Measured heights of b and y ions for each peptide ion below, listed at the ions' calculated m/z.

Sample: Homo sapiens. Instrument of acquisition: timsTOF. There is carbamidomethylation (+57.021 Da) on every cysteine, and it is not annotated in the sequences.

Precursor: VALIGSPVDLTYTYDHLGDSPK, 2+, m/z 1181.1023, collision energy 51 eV
244.166	68	y2+
397.281	74	b4+
454.302	36	b5+
541.334	23	b6+
753.389	50	y7+
852.483	38	b9+
868.416	55	y8+
965.567	43	b10+
1066.614	30	b11+
1132.527	56	y10+
1229.678	47	b12+
1295.590	56	y11+
1396.638	100	y12+
1509.722	28	y13+

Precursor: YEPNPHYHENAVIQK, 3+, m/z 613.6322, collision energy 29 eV
275.171	38	y2+
293.113	54	b2+
388.255	35	y3+
551.288	36	y9++
619.817	32	y10++
641.268	44	b10++
668.344	58	y11++
672.404	35	y6+
676.786	20	b11++
726.321	52	b12++
738.321	50	b6+
773.892	100	y13++
801.446	44	y7+
838.413	48	y14++
938.505	16	y8+
1101.569	41	y9+

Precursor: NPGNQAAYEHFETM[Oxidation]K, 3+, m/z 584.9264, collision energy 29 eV
383.167	89	b4+
404.687	100	y6++
511.226	51	b5+
586.258	80	y9++
621.777	97	y10++
653.300	55	b7+
685.806	64	y11++
742.827	79	y12++
803.833	72	b14++
819.865	28	y14++
1100.472	61	y8+

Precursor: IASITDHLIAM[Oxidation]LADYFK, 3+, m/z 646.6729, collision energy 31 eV
272.160	20	b3+
457.245	44	y3+
482.777	42	b9++
572.271	34	y4+
601.319	31	b6+
643.309	14	y5+
669.350	34	y11++
738.378	45	b7+
741.387	75	b14++
756.393	15	y6+
777.387	43	y13++
822.919	25	b15++
833.929	23	y14++
851.462	48	b8+
877.445	100	y15++
912.964	31	y16++
974.465	14	y8+

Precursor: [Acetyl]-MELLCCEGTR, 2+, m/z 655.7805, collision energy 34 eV
303.101	40	b2+
416.185	34	b3+
462.231	57	y4+
529.269	56	b4+
622.261	47	y5+
782.292	100	y6+
895.376	58	y7+
1008.460	30	y8+

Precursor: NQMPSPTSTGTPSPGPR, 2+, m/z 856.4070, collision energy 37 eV
243.109	100	b2+
374.149	94	b3+
426.246	57	y4+
558.234	29	b5+
610.331	21	y6+
711.378	42	y7+
756.334	44	b7+
768.400	27	y8+
843.367	31	b8+
869.448	58	y9+
944.414	21	b9+
1102.483	28	b11+
1154.580	51	y12+
1241.612	38	y13+
1338.665	46	y14+
1469.705	22	y15+
1597.764	12	y16+

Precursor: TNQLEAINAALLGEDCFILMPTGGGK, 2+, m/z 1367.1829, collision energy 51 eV
344.156	70	b3+
457.241	58	b4+
516.278	100	y6+
760.402	81	y8+
770.404	67	b7+
884.447	64	b8+
1026.521	72	b10+
1481.676	97	y14+

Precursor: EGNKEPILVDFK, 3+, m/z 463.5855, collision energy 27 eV
294.181	77	y2+
409.208	28	y3+
508.277	75	y4+
558.252	54	b5+
621.361	38	y5+
630.353	100	y11++
655.305	58	b6+
734.445	56	y6+
831.497	44	y7+

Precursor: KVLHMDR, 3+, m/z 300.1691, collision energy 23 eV
279.626	70	y4++
290.146	30	y2+
421.186	100	y3+
478.314	11	b4+
558.245	64	y4+
671.329	33	y5+

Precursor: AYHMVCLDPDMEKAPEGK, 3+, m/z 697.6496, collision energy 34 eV
372.167	100	b3+
430.230	55	y4+
445.226	61	y8++
495.712	62	b8++
501.267	50	y5+
502.740	52	y9++
503.207	29	b4+
551.266	61	y10++
601.752	53	b10++
602.276	47	b5+
608.779	50	y11++
629.362	29	y6+
665.321	28	y12++
731.794	56	b12++
758.404	24	y7+
762.306	23	b6+
794.871	61	y14++
831.360	27	b14++
860.391	31	y15++
875.390	14	b7+
889.445	29	y8+
928.921	57	y16++
944.407	27	b16++
990.417	89	b8+
1004.472	29	y9+
1101.525	41	y10+
1216.551	48	y11+

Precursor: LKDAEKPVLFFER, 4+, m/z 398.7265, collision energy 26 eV
304.162	94	y2+
357.213	84	b3+
451.230	97	y3+
557.293	50	b5+
571.334	100	b10++
598.298	69	y4+
711.382	31	y5+

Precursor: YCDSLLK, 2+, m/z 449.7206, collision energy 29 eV
260.197	23	y2+
324.101	22	b2+
373.281	14	y3+
439.128	20	b3+
460.313	42	y4+
526.160	15	b4+
575.340	32	y5+
639.244	16	b5+
735.371	100	y6+

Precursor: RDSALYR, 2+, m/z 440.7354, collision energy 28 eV
338.182	44	y2+
430.204	100	b4+
451.266	58	y3+
543.289	95	b5+
706.352	29	b6+
724.362	18	y6+